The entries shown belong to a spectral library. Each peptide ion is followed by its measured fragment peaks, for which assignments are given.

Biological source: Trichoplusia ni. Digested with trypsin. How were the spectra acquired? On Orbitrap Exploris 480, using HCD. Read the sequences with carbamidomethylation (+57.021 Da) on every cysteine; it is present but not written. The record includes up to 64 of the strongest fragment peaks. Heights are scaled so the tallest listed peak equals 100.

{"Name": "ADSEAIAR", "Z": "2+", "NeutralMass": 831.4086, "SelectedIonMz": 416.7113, "mz_values": [120.918, 122.633, 141.067, 157.134, 159.078, 171.078, 175.121, 175.684, 187.073, 189.089, 199.073, 203.069, 217.084, 229.131, 246.158, 256.095, 277.591, 288.122, 291.158, 305.672, 342.218, 357.141, 359.242, 430.280, 472.248, 512.903, 541.312, 559.323, 646.291, 646.357, 686.395, 761.386, 832.149], "intensity_values": [4, 3, 41, 4, 29, 8, 22, 4, 40, 12, 5, 4, 14, 9, 20, 11, 4, 12, 4, 4, 6, 8, 17, 100, 4, 4, 5, 23, 5, 75, 3, 25, 4], "annotation": ["", "", "", "", "a(2)", "", "y(1)", "", "b(2)", "int(SE-CO)", "int(SE-H2O)", "int(DS)", "int(SE)", "y(2)-NH3", "y(2)", "b(3)-H2O", "", "int(SEA)", "", "", "y(3)-NH3", "", "y(3)", "y(4)", "", "", "y(5)-H2O", "y(5)", "", "y(6)", "", "y(7)", ""]}
Conf.: secure, 99%

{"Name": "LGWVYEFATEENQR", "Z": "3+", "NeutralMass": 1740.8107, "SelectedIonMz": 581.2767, "mz_values": [120.082, 120.086, 129.103, 130.066, 132.082, 136.040, 136.077, 143.119, 147.114, 159.093, 169.135, 170.094, 171.114, 175.120, 187.146, 197.130, 199.182, 201.125, 203.104, 210.089, 212.105, 227.116, 227.177, 231.099, 235.146, 239.116, 241.134, 244.109, 258.162, 263.141, 286.155, 293.116, 343.179, 357.195, 415.198, 417.222, 437.289, 456.262, 464.906, 465.286, 467.277, 529.245, 546.266, 635.283, 657.298, 675.310, 682.302, 699.328, 737.429, 748.373, 759.341, 776.356, 795.463, 804.233, 823.388, 829.384, 840.480, 847.391, 933.541, 937.492, 976.471, 993.541, 994.509, 1105.504], "intensity_values": [100, 8, 9, 9, 11, 16, 38, 8, 11, 60, 6, 25, 11, 10, 9, 9, 17, 20, 11, 7, 7, 17, 7, 12, 8, 11, 8, 31, 13, 8, 8, 16, 16, 13, 8, 26, 8, 8, 6, 9, 19, 7, 49, 7, 7, 55, 15, 19, 9, 11, 9, 70, 7, 6, 10, 19, 7, 27, 10, 7, 18, 14, 18, 13], "annotation": ["imm. F", "", "", "", "", "", "imm. Y", "a(2)", "", "imm. W", "", "", "b(2)", "y(1)", "", "", "", "", "int(TE-CO)", "", "", "", "", "int(TE)", "int(VY-CO)", "", "", "int(GW)", "", "int(VY)", "y(2)-NH3", "int(YE)", "int(GWV)", "b(3)", "y(7)-H2O++", "y(3)", "", "b(4)", "", "", "", "y(4)-NH3", "y(4)", "y(10)-NH3++", "y(5)-H2O", "y(5)", "", "", "", "b(6)", "", "y(6)", "", "", "", "y(7)-H2O", "", "y(7)", "", "", "", "", "", "y(9)-H2O"]}
Conf.: secure, 99%

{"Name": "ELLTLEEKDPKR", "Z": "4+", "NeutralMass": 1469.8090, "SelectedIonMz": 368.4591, "mz_values": [120.082, 129.103, 130.087, 136.077, 139.088, 143.119, 147.114, 169.098, 171.114, 173.130, 175.120, 187.145, 192.125, 197.130, 199.109, 200.638, 215.140, 225.125, 226.120, 226.156, 240.136, 243.136, 243.652, 258.146, 276.173, 281.163, 285.636, 286.190, 294.183, 303.216, 310.215, 324.696, 327.218, 334.202, 338.211, 344.183, 359.209, 370.259, 373.175, 400.270, 421.246, 439.259, 442.243, 448.272, 451.243, 452.272, 484.206, 486.296, 501.300, 502.215, 507.786, 515.298, 558.310, 561.318, 565.312, 589.311, 607.323, 615.303, 698.340, 716.352, 772.434, 811.423, 829.436, 901.477], "intensity_values": [7, 36, 8, 4, 2, 7, 14, 2, 3, 3, 19, 16, 3, 18, 3, 100, 28, 3, 3, 3, 3, 8, 3, 3, 4, 3, 3, 4, 22, 32, 3, 2, 3, 2, 3, 2, 3, 7, 4, 12, 3, 3, 49, 3, 3, 2, 8, 4, 2, 6, 4, 2, 5, 6, 2, 7, 3, 9, 3, 11, 2, 2, 5, 2], "annotation": ["", "", "", "", "", "", "", "", "", "", "y(1)", "", "y(3)-NH3++", "", "", "y(3)++", "a(2)", "b(2)-H2O", "", "int(PK)", "int(EK-H2O)", "b(2)", "", "int(EK)", "", "", "", "y(2)-NH3", "", "y(2)", "", "", "", "", "b(3)-H2O", "int(TLE)", "", "", "int(EKD)", "y(3)", "", "b(4)-H2O", "y(7)-H2O++", "", "y(7)++", "", "", "", "", "int(EEKD)", "y(8)++", "y(4)", "y(9)++", "", "", "", "", "", "", "", "y(6)", "", "", "y(7)"]}
Conf.: secure, 99%

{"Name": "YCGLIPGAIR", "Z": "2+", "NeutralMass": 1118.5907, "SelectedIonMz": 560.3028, "mz_values": [129.104, 133.044, 136.077, 158.094, 175.120, 181.098, 187.301, 193.642, 207.114, 218.061, 218.082, 226.120, 233.094, 257.163, 290.115, 296.109, 303.151, 307.076, 311.210, 324.104, 331.146, 339.206, 364.173, 381.125, 381.153, 416.234, 416.265, 444.232, 466.215, 478.774, 494.211, 496.292, 505.865, 513.318, 608.393, 618.035, 626.403, 649.780, 739.486, 796.509, 956.541], "intensity_values": [2, 4, 61, 2, 11, 45, 2, 2, 7, 6, 2, 4, 2, 3, 16, 8, 3, 7, 3, 18, 26, 4, 2, 25, 2, 4, 3, 2, 11, 2, 5, 10, 2, 100, 2, 2, 33, 2, 11, 99, 14], "annotation": ["", "imm. C(cam)", "imm. Y", "y(1)-NH3", "y(1)", "", "", "", "", "int(CG)", "", "int(PGA)", "", "y(5)++", "", "a(2)", "", "", "", "b(2)", "int(CGL)", "int(IPGA)", "", "b(3)", "", "", "y(4)", "int(CGLI)", "a(4)", "y(9)++", "b(4)", "y(5)-NH3", "", "y(5)", "", "", "y(6)", "", "y(7)", "y(8)", "y(9)"]}
Conf.: secure, 99%

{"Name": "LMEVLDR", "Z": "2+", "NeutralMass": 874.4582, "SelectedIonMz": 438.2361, "mz_values": [124.113, 126.649, 131.788, 147.114, 169.135, 169.143, 175.120, 183.114, 196.147, 197.129, 204.450, 217.138, 229.120, 238.162, 245.134, 261.093, 273.121, 290.148, 328.296, 374.177, 403.232, 496.258, 502.301, 613.335, 617.458, 631.345, 762.387], "intensity_values": [3, 3, 3, 4, 82, 6, 22, 3, 3, 3, 4, 52, 6, 4, 11, 6, 8, 8, 3, 5, 21, 3, 25, 12, 3, 100, 44], "annotation": ["", "", "", "", "", "", "y(1)", "", "", "", "", "a(2)", "int(EV)", "", "b(2)", "int(ME)", "y(2)-NH3", "y(2)", "", "b(3)", "y(3)", "", "y(4)", "y(5)-H2O", "", "y(5)", "y(6)"]}
Conf.: secure, 99%

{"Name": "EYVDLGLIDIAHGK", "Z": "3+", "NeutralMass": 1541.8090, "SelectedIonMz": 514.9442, "mz_values": [120.082, 129.103, 136.077, 143.119, 169.135, 171.115, 175.121, 187.109, 201.125, 204.136, 209.105, 215.104, 220.099, 229.120, 235.146, 247.109, 265.120, 275.105, 284.200, 286.141, 293.115, 323.185, 341.195, 371.232, 374.174, 377.221, 399.228, 412.232, 413.242, 433.759, 434.216, 462.272, 489.202, 525.318, 548.767, 577.282, 585.297, 585.795, 589.350, 590.298, 590.354, 590.788, 599.291, 599.794, 607.322, 617.347, 625.808, 626.306, 640.346, 647.823, 661.841, 662.337, 675.343, 683.354, 683.855, 697.857, 706.378, 720.411, 753.431, 777.359, 784.404, 866.515, 923.535, 1151.653], "intensity_values": [100, 3, 24, 8, 5, 4, 3, 5, 27, 7, 3, 9, 3, 11, 3, 25, 16, 4, 5, 18, 3, 3, 18, 3, 3, 3, 6, 14, 3, 3, 2, 6, 6, 13, 4, 4, 3, 7, 8, 3, 9, 6, 3, 9, 3, 3, 4, 7, 37, 6, 3, 5, 3, 19, 55, 9, 3, 3, 28, 14, 3, 3, 22, 4], "annotation": ["", "y(1)-H2O", "imm. Y", "", "", "", "", "y(2)-NH3", "", "y(2)", "", "", "", "", "", "", "a(2)", "b(2)-H2O", "int(LGL)", "int(DLG)", "b(2)", "y(3)-H2O", "y(3)", "", "b(3)-H2O", "y(7)++", "int(DLGL)", "y(4)", "int(IDIA)", "y(8)++", "", "y(9)++", "b(4)-H2O", "y(5)", "", "", "", "", "", "", "", "", "", "", "", "y(12)-NH3++", "", "", "y(6)", "", "", "", "", "", "", "", "", "", "y(7)", "", "", "y(8)", "y(9)", "y(11)"]}
Conf.: secure, 99%